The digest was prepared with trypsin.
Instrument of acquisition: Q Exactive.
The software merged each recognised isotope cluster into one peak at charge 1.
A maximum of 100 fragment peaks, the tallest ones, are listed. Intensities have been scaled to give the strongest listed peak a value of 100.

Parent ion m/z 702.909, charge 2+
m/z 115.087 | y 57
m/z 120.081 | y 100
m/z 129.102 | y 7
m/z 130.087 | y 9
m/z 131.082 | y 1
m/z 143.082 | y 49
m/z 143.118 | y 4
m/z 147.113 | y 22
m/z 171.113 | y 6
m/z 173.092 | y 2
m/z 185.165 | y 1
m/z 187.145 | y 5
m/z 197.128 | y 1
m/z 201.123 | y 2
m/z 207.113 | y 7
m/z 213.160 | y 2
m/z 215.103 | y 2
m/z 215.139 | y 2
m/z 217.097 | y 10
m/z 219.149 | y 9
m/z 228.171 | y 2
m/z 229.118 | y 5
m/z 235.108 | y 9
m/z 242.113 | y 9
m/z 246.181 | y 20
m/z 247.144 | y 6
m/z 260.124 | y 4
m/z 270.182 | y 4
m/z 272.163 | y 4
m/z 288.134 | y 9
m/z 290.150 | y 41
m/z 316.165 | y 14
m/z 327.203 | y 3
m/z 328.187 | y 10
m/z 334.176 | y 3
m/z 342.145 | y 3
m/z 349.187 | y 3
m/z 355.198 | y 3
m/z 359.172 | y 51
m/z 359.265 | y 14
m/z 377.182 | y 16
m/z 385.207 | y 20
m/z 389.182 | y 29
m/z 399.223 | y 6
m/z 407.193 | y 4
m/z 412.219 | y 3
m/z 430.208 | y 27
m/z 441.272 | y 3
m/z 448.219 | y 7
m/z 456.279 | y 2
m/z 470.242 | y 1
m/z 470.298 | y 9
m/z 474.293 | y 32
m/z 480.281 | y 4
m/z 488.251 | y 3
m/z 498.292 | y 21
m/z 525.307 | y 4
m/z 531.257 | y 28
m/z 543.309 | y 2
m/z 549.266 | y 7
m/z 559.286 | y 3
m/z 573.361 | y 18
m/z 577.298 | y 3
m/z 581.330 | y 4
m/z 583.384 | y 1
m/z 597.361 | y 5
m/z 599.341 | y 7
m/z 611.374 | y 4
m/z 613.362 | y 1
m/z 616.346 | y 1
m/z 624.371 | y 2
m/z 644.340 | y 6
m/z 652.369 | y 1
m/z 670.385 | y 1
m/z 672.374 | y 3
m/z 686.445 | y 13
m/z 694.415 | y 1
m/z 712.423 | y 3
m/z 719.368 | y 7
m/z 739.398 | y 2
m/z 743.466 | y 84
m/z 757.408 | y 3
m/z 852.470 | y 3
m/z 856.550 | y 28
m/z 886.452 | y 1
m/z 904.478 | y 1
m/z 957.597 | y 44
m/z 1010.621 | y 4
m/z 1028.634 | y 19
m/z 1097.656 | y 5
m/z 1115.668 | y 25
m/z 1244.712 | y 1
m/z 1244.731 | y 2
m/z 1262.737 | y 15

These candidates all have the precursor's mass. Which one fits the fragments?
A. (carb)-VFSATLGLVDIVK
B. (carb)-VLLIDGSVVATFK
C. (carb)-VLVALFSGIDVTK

Answer: A
Matched ions (b and y): 18 for A, 4 for B and 3 for C.

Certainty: probable, 90%
Ion assignments: 147.113 = y1+, 246.181 = y2+, 359.265 = y3+, 474.293 = y4+, 573.361 = y5+, 686.445 = y6+, 743.466 = y7+, 856.550 = y8+, 957.597 = y9+, 1028.634 = y10+, 1115.668 = y11+, 1262.737 = y12+, 143.082 = b1+, 290.150 = b2+, 377.182 = b3+, 448.219 = b4+, 549.266 = b5+, 719.368 = b7+, 129.102 = y1-H2O+, 130.087 = y1-NH3+, 228.171 = y2-H2O+, 456.279 = y4-H2O+, 470.298 = y9-H2O++, 1010.621 = y10-H2O+, 1097.656 = y11-H2O+, 1244.731 = y12-H2O+, 359.172 = b3-H2O+, 430.208 = b4-H2O+, 531.257 = b5-H2O+, 644.340 = b6-H2O+, 115.087 = a1+, 349.187 = a3+, 143.118 = int. LG-CO, 171.113 = int. LG, 173.092 = int. AT, 185.165 = int. LV-CO, 187.145 = int. TL-CO, 197.128 = int. TL-H2O, 201.123 = int. DI-CO, 207.113 = int. FS-CO, 213.160 = int. LV, 215.103 = int. VD, 215.139 = int. TL, 217.097 = int. FS-H2O, 229.118 = int. DI, 235.108 = int. FS, 242.113 = int. SAT-H2O, 260.124 = int. SAT, 270.182 = int. GLV, 272.163 = int. TLG, 328.187 = int. LVD, 385.207 = int. GLVD, 407.193 = int. FSAT, 441.272 = int. LVDI, 120.081 = immonium F